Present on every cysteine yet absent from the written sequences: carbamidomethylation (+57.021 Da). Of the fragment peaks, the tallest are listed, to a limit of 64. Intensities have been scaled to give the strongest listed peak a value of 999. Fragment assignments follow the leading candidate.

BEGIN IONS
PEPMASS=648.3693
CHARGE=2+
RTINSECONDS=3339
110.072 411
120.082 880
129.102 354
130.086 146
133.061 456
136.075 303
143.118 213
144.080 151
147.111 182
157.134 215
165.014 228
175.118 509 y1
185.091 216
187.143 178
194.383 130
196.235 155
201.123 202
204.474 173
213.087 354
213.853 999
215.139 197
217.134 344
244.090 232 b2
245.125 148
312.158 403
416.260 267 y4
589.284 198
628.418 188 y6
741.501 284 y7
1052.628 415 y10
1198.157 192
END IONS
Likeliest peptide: DQPDVIVLGLAR
P(correct): 0.90
Chemical formula: C57H98N16O18 | Theoretical neutral mass: 1294.7245 Da | Precursor mass error: -0.3 ppm | Bonds covered: 5 of 11 | From protein: Uncharacterized protein Rv2030c (Rv2030c, P9WLM1) | Residues: 37-48 | Taxon: Mycobacterium tuberculosis | Precursor neutral mass: 1294.724 Da | Stretches of unproven order: D1-Q2, P3-V5, V7-L8, G9-A11

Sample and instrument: This sample is of Mycobacterium tuberculosis origin. Conditions of this sample: material: cells; medium: Middlebrook 7H9 with OADC; extract: whole-cell lysate, in-gel trypsin digest. Digested with trypsin. Instrument for these spectra: Q Exactive.